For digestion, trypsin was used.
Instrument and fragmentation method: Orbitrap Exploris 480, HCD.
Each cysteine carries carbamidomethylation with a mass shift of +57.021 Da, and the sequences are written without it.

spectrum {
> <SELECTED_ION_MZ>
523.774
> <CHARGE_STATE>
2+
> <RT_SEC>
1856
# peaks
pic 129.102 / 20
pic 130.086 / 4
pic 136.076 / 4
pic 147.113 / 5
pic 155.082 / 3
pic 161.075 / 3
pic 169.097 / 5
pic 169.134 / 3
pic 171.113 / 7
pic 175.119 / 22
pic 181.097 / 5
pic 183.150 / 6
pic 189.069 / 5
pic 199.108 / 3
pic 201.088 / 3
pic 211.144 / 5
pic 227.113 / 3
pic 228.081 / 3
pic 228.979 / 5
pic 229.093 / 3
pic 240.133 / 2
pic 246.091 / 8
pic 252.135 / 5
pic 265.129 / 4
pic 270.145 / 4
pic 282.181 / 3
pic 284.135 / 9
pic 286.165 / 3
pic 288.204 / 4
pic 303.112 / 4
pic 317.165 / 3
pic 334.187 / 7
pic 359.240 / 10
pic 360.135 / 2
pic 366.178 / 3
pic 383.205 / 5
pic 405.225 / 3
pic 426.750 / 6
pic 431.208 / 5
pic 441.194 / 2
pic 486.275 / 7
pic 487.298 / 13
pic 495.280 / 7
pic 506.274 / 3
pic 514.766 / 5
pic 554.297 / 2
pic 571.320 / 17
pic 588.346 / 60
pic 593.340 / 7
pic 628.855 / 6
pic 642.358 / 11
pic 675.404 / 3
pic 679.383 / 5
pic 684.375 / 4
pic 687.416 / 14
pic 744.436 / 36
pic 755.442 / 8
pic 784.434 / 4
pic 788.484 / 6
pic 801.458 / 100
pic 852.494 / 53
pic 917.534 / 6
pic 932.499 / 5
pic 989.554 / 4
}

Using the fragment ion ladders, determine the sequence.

The neutral mass is 1045.533 Da for the 2+ precursor at m/z 523.774.

Take water plus a proton (19.018) as the start and read the y series from the C-terminus:
y1 175.119: +156.101 = R
y2 288.204: +113.085 = L/I
y3 359.240: +71.036 = A
y4 487.298: +128.058 = Q
y5 588.346: +101.048 = T
y6 687.416: +99.070 = V
y7 744.436: +57.020 = G
y8 801.458: +57.022 = G
y9 932.499: +131.041 = M
What is left from the last y ion to MH+: 114.04 = perhaps N, or G + G

b series, N-terminal end first, starting from the mass of a proton (1.007):
b(n) 246.091: +245.084 = a gap consistent with M + N
b(n) 303.112: +57.021 = G
b(n) 360.135: +57.023 = G

Putting the steps together: (114.04 Da)MGGVTQALR. This is not a full sequence. L = Leu or Ile.

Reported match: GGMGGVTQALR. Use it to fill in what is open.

114.04 Da is GG, whose residues add up to 114.043.
Calculated mass 1045.534 Da; observed 1045.533 Da.

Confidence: confident, 99%
Annotation: 801.46 y8, 588.35 y5, 744.44 y7, 175.12 y1, 571.32 y5-NH3, 687.42 y6, 487.30 y4, 359.24 y3, 246.09 b3, 514.77 precursor-H2O^2, 189.07 GM internal, 932.50 y9, 303.11 b4, 784.43 y8-NH3, 288.20 y2, 161.08 GM-CO internal, 228.08 b3-H2O, 286.17 y5-NH3^2, 441.19 b6-H2O, 360.14 b5